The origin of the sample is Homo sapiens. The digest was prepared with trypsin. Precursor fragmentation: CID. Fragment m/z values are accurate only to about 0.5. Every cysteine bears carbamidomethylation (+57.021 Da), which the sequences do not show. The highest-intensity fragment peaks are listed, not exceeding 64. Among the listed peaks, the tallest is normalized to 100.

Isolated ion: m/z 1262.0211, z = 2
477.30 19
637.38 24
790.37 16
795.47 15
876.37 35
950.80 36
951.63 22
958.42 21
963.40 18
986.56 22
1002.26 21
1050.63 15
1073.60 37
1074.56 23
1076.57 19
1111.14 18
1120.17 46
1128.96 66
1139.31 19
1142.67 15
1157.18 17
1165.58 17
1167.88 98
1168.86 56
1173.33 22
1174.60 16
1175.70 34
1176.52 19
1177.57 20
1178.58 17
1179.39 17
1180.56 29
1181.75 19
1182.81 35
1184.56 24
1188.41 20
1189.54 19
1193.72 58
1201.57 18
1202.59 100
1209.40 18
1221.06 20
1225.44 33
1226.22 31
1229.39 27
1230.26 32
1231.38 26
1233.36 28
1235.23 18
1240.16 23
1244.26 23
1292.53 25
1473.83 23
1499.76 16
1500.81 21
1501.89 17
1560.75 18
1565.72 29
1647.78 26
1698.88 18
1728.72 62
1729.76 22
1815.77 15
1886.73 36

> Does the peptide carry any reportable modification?
Nope.

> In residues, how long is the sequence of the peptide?
It contains 22 residues.

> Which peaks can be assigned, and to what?
y4 477.30 | y5 637.38 | y7 795.47 | b7 876.37 | y8 958.42 | b8 963.40 | b20^2 1128.96 | b21^2 1202.59 | b12 1292.53 | y13 1473.83 | y14 1560.75 | b14 1565.72 | y15 1647.78 | b15 1728.72 | b16 1815.77 | b17 1886.73

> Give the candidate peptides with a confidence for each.
SDHYNCVSSGGQCLYSACPIFT (99%)

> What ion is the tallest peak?
It is b21^2 at m/z 1202.59: the first 21 residues (SDHYNCVSSGGQCLYSACPIF), charge 2+.

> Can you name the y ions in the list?
y4, y5, y7, y8, y13, y14 and y15.

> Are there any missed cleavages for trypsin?
Zero.

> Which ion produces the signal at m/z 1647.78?
It is y15 at m/z 1647.78: the last 15 residues (SSGGQCLYSACPIFT), charge 1+.